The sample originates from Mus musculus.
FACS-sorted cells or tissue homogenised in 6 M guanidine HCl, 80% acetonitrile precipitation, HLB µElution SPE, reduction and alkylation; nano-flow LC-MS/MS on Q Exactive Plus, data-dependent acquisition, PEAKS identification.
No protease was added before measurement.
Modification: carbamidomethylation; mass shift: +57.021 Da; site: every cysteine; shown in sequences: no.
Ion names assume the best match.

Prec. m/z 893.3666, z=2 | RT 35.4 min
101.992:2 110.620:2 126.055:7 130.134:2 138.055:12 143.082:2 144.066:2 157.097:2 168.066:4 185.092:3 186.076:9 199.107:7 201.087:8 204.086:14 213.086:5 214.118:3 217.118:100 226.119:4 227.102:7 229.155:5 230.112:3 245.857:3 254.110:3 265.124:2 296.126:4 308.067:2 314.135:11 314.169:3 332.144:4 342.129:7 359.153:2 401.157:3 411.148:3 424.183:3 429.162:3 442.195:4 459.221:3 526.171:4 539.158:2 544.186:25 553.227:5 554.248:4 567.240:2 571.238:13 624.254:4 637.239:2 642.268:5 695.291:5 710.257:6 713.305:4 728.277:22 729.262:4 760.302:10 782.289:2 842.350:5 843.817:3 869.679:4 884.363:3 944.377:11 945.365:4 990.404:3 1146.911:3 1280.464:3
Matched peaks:
- y2 +PT, 217.118
- y3 +D, 332.144
- y7, 760.302
- y9 +PS, 944.377
- b2 +EA, 201.087
- b7, 642.268
- b8 +A, 713.305
- b9 +E, 842.350
- y2-18, 199.107
- y3-18, 314.135
- b3-18, 254.110
- b6-18, 567.240
- b7-18, 624.254
- b8-18, 695.291
- precursor-18^2, 884.363
- internal AA, 143.082
- internal PS-28, 157.097
- internal PS, 185.092
- internal PD, 213.086
- internal EP, 227.102
- internal TGA, 230.112
- internal PED, 342.129
- internal TGAE, 359.153
- internal SPED, 429.162
- internal PDTGA, 442.195
- internal PEDSD, 544.186
- internal PDTGAE, 571.238
Proposed peptides: {"EAAPDTGAEPSPEDSDPT": "90%"}
Modified residues: none
Monoisotopic mass: 1784.7224 Da
Matched intensity: 61%
Cleavages seen: 7 of 17
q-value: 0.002
Protein: Cell cycle and apoptosis regulator protein 2 (Ccar2, Q8VDP4)
Position in protein: 288-305
Organism: Mus musculus
Precursor neutral mass: 1784.719 Da